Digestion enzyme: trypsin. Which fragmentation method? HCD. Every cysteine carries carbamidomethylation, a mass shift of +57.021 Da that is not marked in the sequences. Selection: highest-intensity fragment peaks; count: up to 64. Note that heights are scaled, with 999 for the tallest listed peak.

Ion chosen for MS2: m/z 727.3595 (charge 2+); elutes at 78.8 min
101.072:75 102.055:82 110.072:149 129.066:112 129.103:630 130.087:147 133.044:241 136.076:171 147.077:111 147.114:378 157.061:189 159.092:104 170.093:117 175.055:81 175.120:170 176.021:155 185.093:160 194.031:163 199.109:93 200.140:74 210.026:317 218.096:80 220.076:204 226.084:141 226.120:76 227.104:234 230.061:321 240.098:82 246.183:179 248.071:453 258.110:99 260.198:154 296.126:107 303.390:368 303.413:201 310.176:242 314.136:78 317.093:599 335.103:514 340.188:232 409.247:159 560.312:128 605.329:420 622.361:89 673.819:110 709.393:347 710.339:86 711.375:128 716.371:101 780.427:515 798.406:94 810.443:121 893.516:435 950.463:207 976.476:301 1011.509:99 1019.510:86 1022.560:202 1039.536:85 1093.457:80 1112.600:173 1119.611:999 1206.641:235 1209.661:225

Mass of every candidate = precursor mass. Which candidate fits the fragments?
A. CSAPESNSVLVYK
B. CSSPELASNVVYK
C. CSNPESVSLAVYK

Result: B, CSSPELASNVVYK.

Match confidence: high
Ion assignments: y10 = 1119.611 | y1-H2O = 129.103 | b3-H2O = 317.093 | y7 = 780.427 | b3 = 335.103 | b2 = 248.071 | y8 = 893.516 | y5-NH3 = 605.329 | y1 = 147.114 | y6 = 709.393 | b2-H2O = 230.061 | y2 = 310.176 | a1 = 133.044 | y11 = 1206.641 | int PE = 227.104 | int PEL = 340.188 | a2 = 220.076 | y9 = 1022.560 | Y immonium = 136.076 | int SP = 185.093 | y3 = 409.247 | y1-NH3 = 130.087 | y10²⁺ = 560.312 | int SPE-H2O = 296.126 | int PE-CO = 199.109 | y5 = 622.361 | E immonium = 102.055 | int SPE = 314.136